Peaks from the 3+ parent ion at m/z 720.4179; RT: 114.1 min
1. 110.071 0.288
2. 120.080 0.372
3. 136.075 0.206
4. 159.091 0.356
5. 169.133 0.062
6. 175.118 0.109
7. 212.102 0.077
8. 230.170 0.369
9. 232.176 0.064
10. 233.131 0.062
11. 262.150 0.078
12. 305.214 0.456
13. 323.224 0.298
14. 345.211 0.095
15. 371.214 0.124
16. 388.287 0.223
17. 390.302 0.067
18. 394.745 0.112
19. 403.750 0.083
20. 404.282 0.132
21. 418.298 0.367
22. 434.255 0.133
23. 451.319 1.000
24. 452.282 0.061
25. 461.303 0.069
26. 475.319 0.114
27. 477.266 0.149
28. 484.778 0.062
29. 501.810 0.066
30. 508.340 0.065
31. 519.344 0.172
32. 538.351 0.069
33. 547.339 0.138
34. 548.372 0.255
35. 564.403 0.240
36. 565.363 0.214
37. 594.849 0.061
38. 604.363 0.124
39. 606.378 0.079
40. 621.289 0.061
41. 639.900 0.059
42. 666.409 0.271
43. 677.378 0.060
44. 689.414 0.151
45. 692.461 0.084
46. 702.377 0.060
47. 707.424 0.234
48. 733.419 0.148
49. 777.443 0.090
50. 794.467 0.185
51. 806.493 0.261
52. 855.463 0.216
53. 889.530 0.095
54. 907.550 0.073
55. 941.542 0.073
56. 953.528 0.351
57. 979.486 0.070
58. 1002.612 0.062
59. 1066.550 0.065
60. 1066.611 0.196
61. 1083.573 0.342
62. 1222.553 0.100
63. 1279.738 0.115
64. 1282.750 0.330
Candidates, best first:
  [+304.2071]-LTSTVM[+15.9949]LWLQTNK[+304.2071] | 99%
Mods: a TMTpro tag on the N-terminus, oxidation on M6 and a TMTpro tag on K13
Precursor error: +0.1 ppm
Share of listed intensity explained: 44%
Bonds covered: 12 of 12
Protein's organism: Mus musculus
Neutral mass: 2158.232 Da
Order taken from the database: none
Annotation: y1 at 451.319; y2 at 565.363; y3 at 666.409; y4 at 794.467; y5 at 907.550; y8 2+ at 677.378; y10 2+ at 777.443; b1 at 418.298; b2 at 519.344; b3 at 606.378; b4 at 707.424; b5 at 806.493; b6 at 953.528; b7 at 1066.611; y7-H2O 2+ at 594.849; b4-H2O at 689.414; b6-CH4SO at 889.530; b7-CH4SO at 1002.612; a1 at 390.302; W immonium at 159.091; intact tag at 305.214

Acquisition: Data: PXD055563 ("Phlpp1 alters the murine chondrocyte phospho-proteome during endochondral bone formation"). Sample species: Mus musculus. Sample details: material: chondrocytes; extract: total protein (unenriched); fraction: 02. Digestion of the proteins employed trypsin. The measurements were made on Orbitrap Fusion Lumos.